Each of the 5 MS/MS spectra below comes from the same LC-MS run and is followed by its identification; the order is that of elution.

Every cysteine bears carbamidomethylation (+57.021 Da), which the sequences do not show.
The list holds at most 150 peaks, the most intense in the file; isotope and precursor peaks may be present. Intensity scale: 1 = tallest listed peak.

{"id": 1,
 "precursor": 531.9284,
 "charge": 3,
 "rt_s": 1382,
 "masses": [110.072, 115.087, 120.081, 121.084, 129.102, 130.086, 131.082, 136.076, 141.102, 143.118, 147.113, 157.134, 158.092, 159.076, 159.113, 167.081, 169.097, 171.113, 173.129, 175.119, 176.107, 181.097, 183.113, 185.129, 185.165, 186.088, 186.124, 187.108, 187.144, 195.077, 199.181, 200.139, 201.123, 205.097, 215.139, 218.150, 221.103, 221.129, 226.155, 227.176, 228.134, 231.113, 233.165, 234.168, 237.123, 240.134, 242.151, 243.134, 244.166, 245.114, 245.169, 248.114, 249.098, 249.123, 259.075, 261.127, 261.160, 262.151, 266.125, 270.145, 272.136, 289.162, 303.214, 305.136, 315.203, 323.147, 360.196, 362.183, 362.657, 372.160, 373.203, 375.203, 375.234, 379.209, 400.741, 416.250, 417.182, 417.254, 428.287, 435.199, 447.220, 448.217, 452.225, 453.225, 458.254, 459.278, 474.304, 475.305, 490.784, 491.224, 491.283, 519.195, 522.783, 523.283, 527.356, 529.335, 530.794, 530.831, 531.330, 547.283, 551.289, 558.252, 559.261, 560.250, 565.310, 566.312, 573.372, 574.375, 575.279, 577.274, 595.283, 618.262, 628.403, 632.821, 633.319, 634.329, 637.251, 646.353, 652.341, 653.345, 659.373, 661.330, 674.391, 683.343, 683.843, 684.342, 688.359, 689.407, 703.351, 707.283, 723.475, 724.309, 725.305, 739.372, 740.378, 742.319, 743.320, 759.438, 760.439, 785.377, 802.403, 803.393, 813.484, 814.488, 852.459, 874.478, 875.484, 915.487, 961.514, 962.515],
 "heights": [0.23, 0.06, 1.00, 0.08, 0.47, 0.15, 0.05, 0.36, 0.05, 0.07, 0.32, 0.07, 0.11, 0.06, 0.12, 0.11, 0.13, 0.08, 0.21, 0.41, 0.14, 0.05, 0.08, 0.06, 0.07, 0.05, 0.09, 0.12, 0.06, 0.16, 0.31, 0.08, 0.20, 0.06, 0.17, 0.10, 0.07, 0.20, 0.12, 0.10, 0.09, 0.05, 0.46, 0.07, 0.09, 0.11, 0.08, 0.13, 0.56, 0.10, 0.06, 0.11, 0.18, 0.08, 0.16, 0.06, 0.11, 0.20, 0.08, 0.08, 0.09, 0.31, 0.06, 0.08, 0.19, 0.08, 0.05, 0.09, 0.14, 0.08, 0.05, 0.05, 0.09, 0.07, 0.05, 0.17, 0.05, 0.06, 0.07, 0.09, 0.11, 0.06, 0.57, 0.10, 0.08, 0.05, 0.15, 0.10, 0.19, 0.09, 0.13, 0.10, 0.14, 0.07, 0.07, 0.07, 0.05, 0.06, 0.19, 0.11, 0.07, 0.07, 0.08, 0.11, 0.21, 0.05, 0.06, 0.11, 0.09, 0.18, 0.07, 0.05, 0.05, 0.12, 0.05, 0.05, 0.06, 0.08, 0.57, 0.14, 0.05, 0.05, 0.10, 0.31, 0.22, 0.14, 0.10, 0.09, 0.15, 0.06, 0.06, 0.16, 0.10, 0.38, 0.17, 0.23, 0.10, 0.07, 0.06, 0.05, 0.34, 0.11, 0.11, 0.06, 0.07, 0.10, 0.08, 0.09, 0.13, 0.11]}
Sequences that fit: {"QHLESM[+15.9949]ISSLYGGR": 0.99}
Fragment assignments:
mz,ion
110.072,imm H
136.076,imm Y
158.092,y(1)-NH3
175.119,y(1)
248.114,b(2)-H2O
249.098,b(2)-NH3
266.125,b(2)
272.136,y(3)-NH3
289.162,y(3)
362.183,b(3)-NH3
362.657,b(6)-H2O++
379.209,b(3)
435.199,y(4)-NH3
452.225,y(4)
453.225,y(4) isotope
491.224,b(4)-NH3
565.310,y(5)
566.312,y(5) isotope
577.274,b(5)-H2O
595.283,b(5)
652.341,y(6)
653.345,y(6) isotope
724.309,b(6)-H2O
739.372,y(7)
740.378,y(7) isotope
742.319,b(6)
743.320,b(6) isotope
852.459,y(8)
Further peaks fit a co-eluting peptide: FLNLQNDAK [z=2] - y(1) 147.113, y(2) 218.150, b(2) 261.160, b(3) 375.203, y(4) 447.220, y(5) 575.279, y(6) 688.359, y(7) 802.403, y(8) 915.487

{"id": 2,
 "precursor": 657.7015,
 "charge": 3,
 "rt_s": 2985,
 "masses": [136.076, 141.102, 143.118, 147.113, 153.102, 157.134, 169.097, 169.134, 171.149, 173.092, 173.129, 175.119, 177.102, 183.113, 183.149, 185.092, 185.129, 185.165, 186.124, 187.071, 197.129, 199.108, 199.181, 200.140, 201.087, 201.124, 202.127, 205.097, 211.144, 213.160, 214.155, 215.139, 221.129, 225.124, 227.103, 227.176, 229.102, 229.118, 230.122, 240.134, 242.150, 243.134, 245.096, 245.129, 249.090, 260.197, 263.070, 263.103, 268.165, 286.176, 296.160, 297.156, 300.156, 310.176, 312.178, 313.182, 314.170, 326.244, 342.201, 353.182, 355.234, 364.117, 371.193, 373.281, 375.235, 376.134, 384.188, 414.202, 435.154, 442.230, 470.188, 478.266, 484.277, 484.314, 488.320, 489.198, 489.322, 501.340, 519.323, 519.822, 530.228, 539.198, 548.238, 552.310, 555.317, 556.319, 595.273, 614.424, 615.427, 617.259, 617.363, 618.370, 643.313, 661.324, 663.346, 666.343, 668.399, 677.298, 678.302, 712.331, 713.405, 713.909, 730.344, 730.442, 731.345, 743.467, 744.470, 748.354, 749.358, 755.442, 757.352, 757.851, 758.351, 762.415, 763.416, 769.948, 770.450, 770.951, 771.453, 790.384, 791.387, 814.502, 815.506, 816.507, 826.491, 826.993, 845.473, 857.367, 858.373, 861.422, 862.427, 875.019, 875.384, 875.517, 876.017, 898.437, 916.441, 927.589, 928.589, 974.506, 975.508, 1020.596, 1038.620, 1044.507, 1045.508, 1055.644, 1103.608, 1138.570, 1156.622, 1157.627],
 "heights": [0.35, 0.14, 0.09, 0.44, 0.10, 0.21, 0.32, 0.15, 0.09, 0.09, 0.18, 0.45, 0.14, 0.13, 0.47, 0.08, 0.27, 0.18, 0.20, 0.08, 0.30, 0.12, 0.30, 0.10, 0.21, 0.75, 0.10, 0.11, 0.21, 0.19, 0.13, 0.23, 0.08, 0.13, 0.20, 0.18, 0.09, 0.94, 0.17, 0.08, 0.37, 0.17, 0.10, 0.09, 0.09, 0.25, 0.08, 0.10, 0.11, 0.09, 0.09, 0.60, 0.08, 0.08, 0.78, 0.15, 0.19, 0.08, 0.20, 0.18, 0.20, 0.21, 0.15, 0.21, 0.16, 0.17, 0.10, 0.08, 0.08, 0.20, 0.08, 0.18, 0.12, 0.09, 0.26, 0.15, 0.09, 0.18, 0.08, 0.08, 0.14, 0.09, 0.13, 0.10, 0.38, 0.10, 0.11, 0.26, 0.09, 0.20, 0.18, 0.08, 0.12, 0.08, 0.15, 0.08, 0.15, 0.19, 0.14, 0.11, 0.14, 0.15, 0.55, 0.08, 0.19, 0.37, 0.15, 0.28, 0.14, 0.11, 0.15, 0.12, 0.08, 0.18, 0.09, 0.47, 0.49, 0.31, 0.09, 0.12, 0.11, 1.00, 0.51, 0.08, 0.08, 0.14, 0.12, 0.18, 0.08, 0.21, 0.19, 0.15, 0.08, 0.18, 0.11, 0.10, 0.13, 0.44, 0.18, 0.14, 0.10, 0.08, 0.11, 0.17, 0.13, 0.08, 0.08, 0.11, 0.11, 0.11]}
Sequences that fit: {"LATM[+15.9949]DLSPAQIAEIQLIK": 0.99}
Fragment assignments:
mz,ion
147.113,y(1)
157.134,a(2)
185.129,b(2)
260.197,y(2)
268.165,b(3)-H2O
286.176,b(3)
296.160,int IAE-H2O
297.156,int PAQ
314.170,int IAE
353.182,int EIQ-H2O
355.234,int IQL
364.117,int TM[+15.9949]D
371.193,int EIQ
373.281,y(3)
384.188,int SPAQ
435.154,int ATM[+15.9949]D
442.230,int QIAE
484.277,int EIQL
484.314,y(4)-NH3
501.340,y(4)
519.323,y(9)-H2O++
519.822,y(9)-H2O++ isotope
530.228,b(5)-H2O
548.238,b(5)
614.424,y(5)
615.427,y(5) isotope
643.313,b(6)-H2O
661.324,b(6)
730.344,b(7)-H2O
731.345,b(7)-H2O isotope
743.467,y(6)
744.470,y(6) isotope
748.354,b(7)
749.358,b(7) isotope
769.948,y(14)++
770.450,y(14)++ isotope
770.951,y(14)++ 2nd isotope
771.453,y(14)++ 3rd isotope
814.502,y(7)
815.506,y(7) isotope
816.507,y(7) 2nd isotope
898.437,b(9)-H2O
916.441,b(9)
927.589,y(8)
928.589,y(8) isotope
1038.620,y(9)-NH3
1044.507,b(10)
1045.508,b(10) isotope
1055.644,y(9)
Further peaks fit a co-eluting peptide: VEILPMM[+15.9949]YLALSYDHR [z=3] - y(1) 175.119, b(2) 229.118, y(2) 312.178, b(3) 342.201, y(5) 677.298, y(6) 790.384, y(7) 861.422, y(8) 974.506

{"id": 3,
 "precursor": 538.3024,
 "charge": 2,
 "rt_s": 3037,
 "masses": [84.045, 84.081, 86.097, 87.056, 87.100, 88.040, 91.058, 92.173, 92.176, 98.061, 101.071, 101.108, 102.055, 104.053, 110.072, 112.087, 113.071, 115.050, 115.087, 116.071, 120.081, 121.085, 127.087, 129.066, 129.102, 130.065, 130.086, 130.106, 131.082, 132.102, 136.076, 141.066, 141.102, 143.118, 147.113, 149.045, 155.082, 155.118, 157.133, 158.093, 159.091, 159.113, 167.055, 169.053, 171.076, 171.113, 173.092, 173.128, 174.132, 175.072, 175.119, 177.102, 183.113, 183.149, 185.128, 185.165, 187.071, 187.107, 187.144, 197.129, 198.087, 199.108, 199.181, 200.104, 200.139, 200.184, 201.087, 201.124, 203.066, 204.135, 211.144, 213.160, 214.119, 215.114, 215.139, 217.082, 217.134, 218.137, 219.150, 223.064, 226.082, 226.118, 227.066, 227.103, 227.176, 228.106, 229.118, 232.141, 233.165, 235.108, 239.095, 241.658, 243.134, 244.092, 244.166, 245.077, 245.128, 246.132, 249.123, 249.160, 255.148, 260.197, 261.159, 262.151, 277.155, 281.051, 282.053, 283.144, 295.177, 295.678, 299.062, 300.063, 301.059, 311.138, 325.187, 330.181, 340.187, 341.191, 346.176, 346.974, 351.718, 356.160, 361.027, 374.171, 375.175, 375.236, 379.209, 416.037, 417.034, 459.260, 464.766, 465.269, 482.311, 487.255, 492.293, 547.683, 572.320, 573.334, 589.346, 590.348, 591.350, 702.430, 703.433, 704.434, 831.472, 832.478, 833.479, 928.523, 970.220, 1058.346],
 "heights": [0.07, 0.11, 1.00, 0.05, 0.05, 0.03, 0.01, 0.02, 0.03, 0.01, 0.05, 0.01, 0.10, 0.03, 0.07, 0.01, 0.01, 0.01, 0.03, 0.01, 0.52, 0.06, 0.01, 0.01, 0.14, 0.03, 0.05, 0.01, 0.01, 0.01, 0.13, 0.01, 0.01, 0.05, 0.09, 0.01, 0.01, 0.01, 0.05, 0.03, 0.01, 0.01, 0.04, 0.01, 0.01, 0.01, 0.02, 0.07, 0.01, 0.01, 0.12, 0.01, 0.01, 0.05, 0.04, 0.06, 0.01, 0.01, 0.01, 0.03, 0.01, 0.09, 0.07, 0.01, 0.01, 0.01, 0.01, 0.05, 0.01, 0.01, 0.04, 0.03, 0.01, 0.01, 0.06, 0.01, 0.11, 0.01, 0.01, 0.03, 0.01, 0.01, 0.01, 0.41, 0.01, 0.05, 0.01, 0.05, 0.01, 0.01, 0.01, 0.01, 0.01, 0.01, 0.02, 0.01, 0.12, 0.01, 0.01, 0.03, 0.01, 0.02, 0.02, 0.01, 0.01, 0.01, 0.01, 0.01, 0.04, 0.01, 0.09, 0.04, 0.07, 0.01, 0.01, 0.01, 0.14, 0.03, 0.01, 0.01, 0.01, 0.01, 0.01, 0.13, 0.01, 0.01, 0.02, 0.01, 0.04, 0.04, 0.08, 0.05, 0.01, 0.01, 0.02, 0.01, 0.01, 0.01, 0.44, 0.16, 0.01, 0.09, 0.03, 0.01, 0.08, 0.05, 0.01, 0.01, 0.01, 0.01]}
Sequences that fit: {"FPELPLFGR": 0.99}
Fragment assignments:
mz,ion
84.045,imm E-H2O
86.097,imm L/I
87.100,imm L/I isotope
102.055,imm E
112.087,imm R-NH3
120.081,imm F
121.085,imm F isotope
158.093,y(1)-NH3
175.119,y(1)
183.149,int LP-CO
199.108,int PE-CO
211.144,int LP
215.114,y(2)-NH3
215.139,int EL-CO
217.134,a(2)
218.137,a(2) isotope
227.103,int PE
228.106,int PE isotope
232.141,y(2)
233.165,int LF-CO
243.134,int EL
245.128,b(2)
246.132,b(2) isotope
261.159,int LF
295.177,y(5)++
295.678,y(5)++ isotope
340.187,int PEL
341.191,int PEL isotope
346.176,a(3)
351.718,y(6)++
356.160,b(3)-H2O
374.171,b(3)
375.175,b(3) isotope
379.209,y(3)
459.260,a(4)
464.766,y(8)++
465.269,y(8)++ isotope
487.255,b(4)
492.293,y(4)
572.320,y(5)-NH3
589.346,y(5)
590.348,y(5) isotope
591.350,y(5) 2nd isotope
702.430,y(6)
703.433,y(6) isotope
704.434,y(6) 2nd isotope
831.472,y(7)
832.478,y(7) isotope
833.479,y(7) 2nd isotope
928.523,y(8)

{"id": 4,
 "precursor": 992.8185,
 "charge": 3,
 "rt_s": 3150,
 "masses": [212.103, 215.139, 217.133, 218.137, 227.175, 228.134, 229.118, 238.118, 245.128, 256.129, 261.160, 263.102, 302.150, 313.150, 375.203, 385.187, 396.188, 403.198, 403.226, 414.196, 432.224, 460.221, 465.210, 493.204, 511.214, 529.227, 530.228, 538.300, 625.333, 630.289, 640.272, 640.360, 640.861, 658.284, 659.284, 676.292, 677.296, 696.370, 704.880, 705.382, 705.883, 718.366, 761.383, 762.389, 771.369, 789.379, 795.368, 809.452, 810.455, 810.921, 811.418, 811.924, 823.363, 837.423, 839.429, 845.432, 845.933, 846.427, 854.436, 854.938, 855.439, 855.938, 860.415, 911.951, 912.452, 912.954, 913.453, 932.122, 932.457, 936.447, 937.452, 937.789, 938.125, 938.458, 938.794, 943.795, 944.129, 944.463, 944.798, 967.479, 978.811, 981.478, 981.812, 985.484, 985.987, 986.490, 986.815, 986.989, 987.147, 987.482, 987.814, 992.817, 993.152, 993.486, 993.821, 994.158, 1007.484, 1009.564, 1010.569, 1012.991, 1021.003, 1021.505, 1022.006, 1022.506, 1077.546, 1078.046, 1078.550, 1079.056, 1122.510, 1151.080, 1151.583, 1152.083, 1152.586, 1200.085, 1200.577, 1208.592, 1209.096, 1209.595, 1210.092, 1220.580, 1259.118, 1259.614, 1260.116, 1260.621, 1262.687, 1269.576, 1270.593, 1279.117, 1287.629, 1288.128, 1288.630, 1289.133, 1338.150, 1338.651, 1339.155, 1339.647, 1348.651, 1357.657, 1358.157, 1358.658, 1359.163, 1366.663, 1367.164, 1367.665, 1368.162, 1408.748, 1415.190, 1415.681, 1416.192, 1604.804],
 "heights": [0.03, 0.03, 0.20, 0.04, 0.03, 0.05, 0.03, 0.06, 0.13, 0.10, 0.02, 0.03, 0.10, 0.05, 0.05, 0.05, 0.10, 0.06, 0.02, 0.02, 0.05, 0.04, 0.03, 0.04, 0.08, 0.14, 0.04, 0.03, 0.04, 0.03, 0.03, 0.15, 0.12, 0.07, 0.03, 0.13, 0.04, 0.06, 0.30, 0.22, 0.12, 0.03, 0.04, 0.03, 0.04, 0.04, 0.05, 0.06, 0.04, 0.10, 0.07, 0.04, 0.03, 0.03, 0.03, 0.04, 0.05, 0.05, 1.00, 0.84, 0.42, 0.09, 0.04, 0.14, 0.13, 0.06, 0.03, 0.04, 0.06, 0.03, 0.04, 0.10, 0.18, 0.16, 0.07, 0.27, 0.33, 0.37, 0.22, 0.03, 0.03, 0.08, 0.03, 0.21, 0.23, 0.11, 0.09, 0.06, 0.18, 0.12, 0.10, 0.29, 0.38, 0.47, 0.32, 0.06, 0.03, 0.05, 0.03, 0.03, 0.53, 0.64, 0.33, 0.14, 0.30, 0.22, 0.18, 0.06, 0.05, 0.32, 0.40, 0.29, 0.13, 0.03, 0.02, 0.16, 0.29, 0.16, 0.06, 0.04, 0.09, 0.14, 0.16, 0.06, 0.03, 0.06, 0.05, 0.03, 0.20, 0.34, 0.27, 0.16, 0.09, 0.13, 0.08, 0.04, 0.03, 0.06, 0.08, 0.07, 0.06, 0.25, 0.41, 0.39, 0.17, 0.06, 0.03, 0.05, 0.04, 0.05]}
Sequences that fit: {"FPGTGTDFIAFDSPDENRTVLASYISR": 0.99}
Fragment assignments:
mz,ion
217.133,a(2)
218.137,a(2) isotope
238.118,int PGT-H2O
245.128,b(2)
256.129,int PGT
261.160,int FI
263.102,int DF
302.150,b(3)
313.150,int PGTG
375.203,a(4)
385.187,b(4)-H2O
403.198,b(4)
414.196,int PGTGT
432.224,a(5)
460.221,b(5)
529.227,int PGTGTD
530.228,int PGTGTD isotope
538.300,y(4)
625.333,y(5)
640.360,y(11)++
640.861,y(11)++ isotope
658.284,b(7)-H2O
659.284,b(7)-H2O isotope
676.292,b(7)
677.296,b(7) isotope
696.370,y(6)
704.880,y(12)++
705.382,y(12)++ isotope
705.883,y(12)++ 2nd isotope
795.368,a(8)
809.452,y(7)
810.455,y(7) isotope
810.921,y(14)++
811.418,y(14)++ isotope
811.924,y(14)++ 2nd isotope
823.363,b(8)
845.432,y(15)-H2O++
845.933,y(15)-H2O++ isotope
846.427,y(15)-H2O++ 2nd isotope
854.436,y(15)++
854.938,y(15)++ isotope
855.439,y(15)++ 2nd isotope
855.938,y(15)++ 3rd isotope
911.951,y(16)++
912.452,y(16)++ isotope
912.954,y(16)++ 2nd isotope
913.453,y(16)++ 3rd isotope
936.447,b(9)
937.452,b(9) isotope
943.795,y(26)+++
944.129,y(26)+++ isotope
944.463,y(26)+++ 2nd isotope
944.798,y(26)+++ 3rd isotope
985.484,y(17)++
985.987,y(17)++ isotope
986.490,y(17)++ 2nd isotope
986.989,y(17)++ 3rd isotope
987.147,parent-NH3+++
987.482,parent-NH3+++ isotope
987.814,parent-NH3+++ 2nd isotope
992.817,parent+++
993.152,parent+++ isotope
993.486,parent+++ 2nd isotope
993.821,parent+++ 3rd isotope
1007.484,b(10)
1009.564,y(9)
1010.569,y(9) isotope
1021.003,y(18)++
1021.505,y(18)++ isotope
1022.006,y(18)++ 2nd isotope
1022.506,y(18)++ 3rd isotope
1077.546,y(19)++
1078.046,y(19)++ isotope
1078.550,y(19)++ 2nd isotope
1079.056,y(19)++ 3rd isotope
1151.080,y(20)++
1151.583,y(20)++ isotope
1152.083,y(20)++ 2nd isotope
1152.586,y(20)++ 3rd isotope
1200.085,y(21)-NH3++
1200.577,y(21)-NH3++ isotope
1208.592,y(21)++
1209.096,y(21)++ isotope
1209.595,y(21)++ 2nd isotope
1210.092,y(21)++ 3rd isotope
1259.118,y(22)++
1259.614,y(22)++ isotope
1260.116,y(22)++ 2nd isotope
1260.621,y(22)++ 3rd isotope
1262.687,y(11)-NH3
1269.576,b(12)
1279.117,y(23)-NH3++
1287.629,y(23)++
1288.128,y(23)++ isotope
1288.630,y(23)++ 2nd isotope
1289.133,y(23)++ 3rd isotope
1338.150,y(24)++
1338.651,y(24)++ isotope
1339.155,y(24)++ 2nd isotope
1339.647,y(24)++ 3rd isotope
1357.657,y(25)-H2O++
1358.157,y(25)-H2O++ isotope
1358.658,y(25)-H2O++ 2nd isotope
1359.163,y(25)-H2O++ 3rd isotope
1366.663,y(25)++
1367.164,y(25)++ isotope
1367.665,y(25)++ 2nd isotope
1368.162,y(25)++ 3rd isotope
1408.748,y(12)
1415.190,y(26)++
1415.681,y(26)++ isotope
1416.192,y(26)++ 2nd isotope

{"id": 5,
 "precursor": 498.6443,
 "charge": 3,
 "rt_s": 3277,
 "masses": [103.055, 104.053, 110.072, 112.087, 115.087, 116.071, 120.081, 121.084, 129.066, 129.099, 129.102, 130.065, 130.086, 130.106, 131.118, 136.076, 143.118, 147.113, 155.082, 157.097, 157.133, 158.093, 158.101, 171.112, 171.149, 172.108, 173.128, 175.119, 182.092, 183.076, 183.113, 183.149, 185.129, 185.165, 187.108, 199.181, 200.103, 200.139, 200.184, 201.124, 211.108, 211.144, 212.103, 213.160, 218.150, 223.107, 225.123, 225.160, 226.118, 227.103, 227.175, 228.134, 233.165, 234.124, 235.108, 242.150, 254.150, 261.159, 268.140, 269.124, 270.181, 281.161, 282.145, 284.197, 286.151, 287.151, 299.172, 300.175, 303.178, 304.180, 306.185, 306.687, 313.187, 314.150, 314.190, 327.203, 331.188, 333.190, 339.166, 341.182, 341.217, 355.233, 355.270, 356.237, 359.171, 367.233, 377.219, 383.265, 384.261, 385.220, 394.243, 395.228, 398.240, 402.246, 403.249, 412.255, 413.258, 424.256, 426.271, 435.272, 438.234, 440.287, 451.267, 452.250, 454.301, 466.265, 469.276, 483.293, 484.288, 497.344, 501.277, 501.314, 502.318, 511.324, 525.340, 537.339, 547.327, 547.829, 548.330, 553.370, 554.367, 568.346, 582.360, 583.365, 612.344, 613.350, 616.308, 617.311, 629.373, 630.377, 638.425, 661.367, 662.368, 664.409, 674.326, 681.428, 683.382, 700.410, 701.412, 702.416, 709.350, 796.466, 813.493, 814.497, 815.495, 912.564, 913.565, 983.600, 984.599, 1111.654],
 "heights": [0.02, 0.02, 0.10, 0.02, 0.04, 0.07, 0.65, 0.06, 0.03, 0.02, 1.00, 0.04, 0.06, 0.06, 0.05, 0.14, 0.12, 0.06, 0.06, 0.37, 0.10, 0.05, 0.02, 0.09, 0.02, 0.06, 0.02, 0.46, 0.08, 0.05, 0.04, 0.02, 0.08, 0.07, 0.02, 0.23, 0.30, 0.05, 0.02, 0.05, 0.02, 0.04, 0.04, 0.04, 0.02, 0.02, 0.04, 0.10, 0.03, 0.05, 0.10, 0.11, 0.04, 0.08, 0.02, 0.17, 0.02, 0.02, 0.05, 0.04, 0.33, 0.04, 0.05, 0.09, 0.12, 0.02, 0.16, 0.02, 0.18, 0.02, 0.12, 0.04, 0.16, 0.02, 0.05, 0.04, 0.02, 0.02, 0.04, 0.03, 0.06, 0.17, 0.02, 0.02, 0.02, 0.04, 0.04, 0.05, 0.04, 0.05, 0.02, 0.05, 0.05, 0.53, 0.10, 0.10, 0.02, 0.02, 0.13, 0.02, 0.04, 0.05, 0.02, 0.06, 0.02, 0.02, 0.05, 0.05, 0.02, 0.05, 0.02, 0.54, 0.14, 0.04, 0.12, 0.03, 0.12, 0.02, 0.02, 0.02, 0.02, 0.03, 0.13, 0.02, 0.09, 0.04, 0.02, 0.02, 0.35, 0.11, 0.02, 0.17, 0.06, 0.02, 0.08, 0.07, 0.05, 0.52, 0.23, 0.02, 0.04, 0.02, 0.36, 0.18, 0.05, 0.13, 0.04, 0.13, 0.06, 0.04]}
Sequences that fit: {"GVLIQAVIAQVVQR": 0.99}
Fragment assignments:
mz,ion
112.087,imm R-NH3
129.102,a(2)
130.106,a(2) isotope
143.118,int AV-CO
157.097,b(2)
157.133,int IA-CO
158.093,y(1)-NH3
158.101,b(2) isotope
171.112,int AV
172.108,int QA-CO
175.119,y(1)
185.129,int IA
185.165,int VL-CO
199.181,int LI-CO
200.103,int QA
200.139,int QV-CO
200.184,int LI-CO isotope
213.160,int VL
227.175,int LI
228.134,int QV
242.150,int IQ
270.181,b(3)
284.197,int AVI
286.151,y(2)-NH3
299.172,int QAV
300.175,int QAV isotope
303.178,y(2)
304.180,y(2) isotope
313.187,int IQA
314.190,int IQA isotope
327.203,int QVV
355.233,int LIQ
355.270,a(4)
356.237,int LIQ isotope
383.265,b(4)
385.220,y(3)-NH3
398.240,int AQVV
402.246,y(3)
403.249,y(3) isotope
412.255,int IQAV
413.258,int IQAV isotope
426.271,int LIQA
454.301,int VLIQ
484.288,y(4)-NH3
501.314,y(4)
502.318,y(4) isotope
511.324,b(5)
554.367,a(6)
582.360,b(6)
583.365,b(6) isotope
612.344,y(5)-NH3
613.350,y(5)-NH3 isotope
629.373,y(5)
630.377,y(5) isotope
664.409,b(7)-NH3
681.428,b(7)
683.382,y(6)-NH3
700.410,y(6)
701.412,y(6) isotope
702.416,y(6) 2nd isotope
796.466,y(7)-NH3
813.493,y(7)
814.497,y(7) isotope
815.495,y(7) 2nd isotope
912.564,y(8)
913.565,y(8) isotope
983.600,y(9)
984.599,y(9) isotope
1111.654,y(10)

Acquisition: The sample is from Aliivibrio salmonicida LFI1238. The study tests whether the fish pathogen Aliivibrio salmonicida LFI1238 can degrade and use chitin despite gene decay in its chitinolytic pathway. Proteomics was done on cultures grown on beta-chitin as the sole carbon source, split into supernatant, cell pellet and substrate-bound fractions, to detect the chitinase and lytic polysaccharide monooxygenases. Cultures in minimal medium with 1% beta-chitin harvested at mid-exponential phase; supernatant, pellet and chitin-bound fractions; BugBuster lysis, TCA precipitation, short SDS-gel cleanup, in-gel trypsin digestion, C18 ZipTip; label-free LC-MS/MS on Q Exactive. Conditions of this sample: strain: LFI1238; medium: minimal medium with 1% beta-chitin as sole carbon source; time: mid-exponential phase. Digestion: trypsin. Data were collected with HCD fragmentation on Q Exactive.